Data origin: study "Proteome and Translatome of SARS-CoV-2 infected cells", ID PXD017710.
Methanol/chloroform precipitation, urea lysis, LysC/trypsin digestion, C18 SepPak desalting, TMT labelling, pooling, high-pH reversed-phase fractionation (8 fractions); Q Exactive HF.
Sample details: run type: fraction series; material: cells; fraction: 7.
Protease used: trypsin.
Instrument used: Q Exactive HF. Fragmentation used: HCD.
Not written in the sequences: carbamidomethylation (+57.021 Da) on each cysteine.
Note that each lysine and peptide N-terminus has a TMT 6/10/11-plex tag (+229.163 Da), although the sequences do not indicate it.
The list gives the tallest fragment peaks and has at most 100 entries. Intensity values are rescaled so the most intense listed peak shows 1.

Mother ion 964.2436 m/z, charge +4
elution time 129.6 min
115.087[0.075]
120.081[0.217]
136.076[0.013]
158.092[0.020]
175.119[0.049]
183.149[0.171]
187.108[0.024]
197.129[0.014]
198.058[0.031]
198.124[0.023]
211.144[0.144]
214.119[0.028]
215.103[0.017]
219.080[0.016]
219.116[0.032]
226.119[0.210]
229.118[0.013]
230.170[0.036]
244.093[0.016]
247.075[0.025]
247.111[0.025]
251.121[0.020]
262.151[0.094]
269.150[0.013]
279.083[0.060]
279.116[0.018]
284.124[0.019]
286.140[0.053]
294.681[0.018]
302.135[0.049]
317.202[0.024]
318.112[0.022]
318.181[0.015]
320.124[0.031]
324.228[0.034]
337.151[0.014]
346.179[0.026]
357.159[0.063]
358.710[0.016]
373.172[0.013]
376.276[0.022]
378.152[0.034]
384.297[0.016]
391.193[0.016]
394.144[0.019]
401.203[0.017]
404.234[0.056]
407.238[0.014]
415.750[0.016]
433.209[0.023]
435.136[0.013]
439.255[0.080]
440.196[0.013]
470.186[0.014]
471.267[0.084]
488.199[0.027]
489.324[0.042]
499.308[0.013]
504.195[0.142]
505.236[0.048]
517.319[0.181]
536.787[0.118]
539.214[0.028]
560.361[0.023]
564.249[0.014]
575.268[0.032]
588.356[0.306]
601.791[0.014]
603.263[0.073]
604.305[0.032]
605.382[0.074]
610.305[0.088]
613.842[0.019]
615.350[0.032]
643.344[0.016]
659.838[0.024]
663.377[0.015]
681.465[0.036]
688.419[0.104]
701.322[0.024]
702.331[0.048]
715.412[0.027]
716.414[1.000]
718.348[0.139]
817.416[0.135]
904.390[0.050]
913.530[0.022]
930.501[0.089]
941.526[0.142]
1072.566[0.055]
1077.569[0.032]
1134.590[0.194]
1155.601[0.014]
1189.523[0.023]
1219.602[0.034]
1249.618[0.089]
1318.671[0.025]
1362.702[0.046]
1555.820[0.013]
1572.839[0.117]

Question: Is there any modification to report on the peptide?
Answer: Yes. Modification entry: oxidation on M9.

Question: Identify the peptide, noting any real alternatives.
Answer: SSLAQPQMM[+15.9949]VVSDVADMFVPLLDGFLVNVNESR, probability 0.99

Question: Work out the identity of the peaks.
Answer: 716.414 -> b5, 588.356 -> b4, 120.081 -> immonium F, 226.119 -> int QP, 1134.590 -> y10, 517.319 -> b3, 183.149 -> int PL-CO, 211.144 -> int PL, 504.195 -> int PQMM[+15.9949], 941.526 -> b7, 718.348 -> y6, 817.416 -> y7, 1572.839 -> y14, 688.419 -> a5, 262.151 -> y2, 1249.618 -> y11, 930.501 -> y8, 439.255 -> int PLLD, 603.263 -> int PQMM[+15.9949]V, 357.159 -> int PQM, 279.083 -> int MM[+15.9949], 404.234 -> b2, 1072.566 -> b8, 286.140 -> int DVA, 175.119 -> y1, 302.135 -> int VSD, 702.331 -> int PQMM[+15.9949]VV, 505.236 -> y4, 1362.702 -> y12, 489.324 -> a3, 230.170 -> whole tag, 378.152 -> int MM[+15.9949]V, 1219.602 -> b9, 324.228 -> int PLL, 1077.569 -> y9, 604.305 -> y5, 219.116 -> int M[+15.9949]V-CO, 320.124 -> int DGF, 214.119 -> int VN, 346.179 -> int M[+15.9949]VV, 247.111 -> int M[+15.9949]V, 247.075 -> int DM, 1318.671 -> b10, 317.202 -> b1, 701.322 -> y6-NH3, 187.108 -> int VS, 433.209 -> int M[+15.9949]VVS, 198.124 -> int QP-CO, 560.361 -> a4, 318.112 -> int ADM, 913.530 -> a7, 158.092 -> y1-NH3, 251.121 -> int MF-CO, 284.124 -> int VSD-H2O, 394.144 -> int DMF, 279.116 -> int MF, 215.103 -> int DV, 401.203 -> int VVSD, 643.344 -> int PLLDGF, 244.093 -> int NE, 391.193 -> y3, 219.080 -> int DM-CO, 318.181 -> int GFL, 1155.601 -> b9-CH4SO, 197.129 -> int VP, 1555.820 -> y14-NH3, 229.118 -> int LD, 499.308 -> b3-H2O, 373.172 -> int SDVA

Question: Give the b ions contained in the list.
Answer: b1, b2, b3, b4, b5, b7, b8, b9 and b10.

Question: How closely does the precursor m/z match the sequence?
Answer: Calculation gives m/z 964.2399, hence an error of +3.9 ppm.